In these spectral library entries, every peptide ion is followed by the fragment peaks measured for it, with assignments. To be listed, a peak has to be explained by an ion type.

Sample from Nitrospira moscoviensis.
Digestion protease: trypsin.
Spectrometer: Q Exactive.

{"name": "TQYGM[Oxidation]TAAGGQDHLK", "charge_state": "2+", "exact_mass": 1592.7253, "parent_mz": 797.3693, "mz_values": [129.102, 130.086, 136.076, 212.103, 230.114, 377.148, 397.257, 697.351, 754.386, 825.429, 896.465, 997.513, 1137.571], "intensity_values": [17, 9, 21, 12, 100, 10, 19, 13, 27, 37, 12, 25, 20], "ann": ["y(1)-H2O", "y(1)-NH3", "imm Y", "b(2)-H2O", "b(2)", "int(GM[Oxidation]TA)", "y(3)", "y(6)", "y(7)", "y(8)", "y(9)", "y(10)", "y(12)-CH4SO"]}
Conf.: 99%